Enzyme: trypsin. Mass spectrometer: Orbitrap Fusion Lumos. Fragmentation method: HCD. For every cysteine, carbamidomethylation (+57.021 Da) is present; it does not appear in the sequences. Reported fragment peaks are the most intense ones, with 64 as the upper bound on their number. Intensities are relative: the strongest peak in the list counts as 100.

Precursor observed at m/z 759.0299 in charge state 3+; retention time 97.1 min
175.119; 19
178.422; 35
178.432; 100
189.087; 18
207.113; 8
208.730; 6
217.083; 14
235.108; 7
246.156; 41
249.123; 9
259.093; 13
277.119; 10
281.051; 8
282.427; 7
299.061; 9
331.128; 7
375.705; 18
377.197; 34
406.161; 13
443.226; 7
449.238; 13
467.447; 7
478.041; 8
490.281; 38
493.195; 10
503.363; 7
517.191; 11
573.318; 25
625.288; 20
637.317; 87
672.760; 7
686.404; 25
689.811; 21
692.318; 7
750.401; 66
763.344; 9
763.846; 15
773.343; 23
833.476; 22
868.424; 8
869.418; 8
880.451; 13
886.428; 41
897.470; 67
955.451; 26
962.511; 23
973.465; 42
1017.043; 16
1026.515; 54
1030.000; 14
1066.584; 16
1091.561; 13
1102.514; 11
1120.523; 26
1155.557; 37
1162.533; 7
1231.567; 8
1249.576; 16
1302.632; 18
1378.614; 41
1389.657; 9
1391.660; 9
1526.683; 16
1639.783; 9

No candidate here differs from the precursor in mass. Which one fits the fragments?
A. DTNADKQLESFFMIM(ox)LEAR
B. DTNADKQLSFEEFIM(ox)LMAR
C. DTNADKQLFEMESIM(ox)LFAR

Answer: B, DTNADKQLSFEEFIM(ox)LMAR.

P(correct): 0.99
Fragment ions: 175.119 -> y1; 246.156 -> y2; 377.197 -> y3; 490.281 -> y4; 637.317 -> y5; 750.401 -> y6; 375.705 -> y6++; 897.470 -> y7; 449.238 -> y7++; 1026.515 -> y8; 1155.557 -> y9; 1302.632 -> y10; 1389.657 -> y11; 1030.000 -> y17++; 217.083 -> b2; 331.128 -> b3; 517.191 -> b5; 773.343 -> b7; 886.428 -> b8; 973.465 -> b9; 1120.523 -> b10; 1249.576 -> b11; 625.288 -> b11++; 1378.614 -> b12; 689.811 -> b12++; 763.344 -> b13++; 573.318 -> y5-CH4SO; 686.404 -> y6-CH4SO; 833.476 -> y7-CH4SO; 880.451 -> y7-NH3; 962.511 -> y8-CH4SO; 1091.561 -> y9-CH4SO; 868.424 -> b8-H2O; 955.451 -> b9-H2O; 1102.514 -> b10-H2O; 1231.567 -> b11-H2O; 189.087 -> a2; 207.113 -> internal SF-CO; 235.108 -> internal SF; 249.123 -> internal FE-CO; 259.093 -> internal EE; 277.119 -> internal FE; 406.161 -> internal FEE; 443.226 -> internal ADKQ; 493.195 -> internal SFEE; 763.846 -> b13++ isotope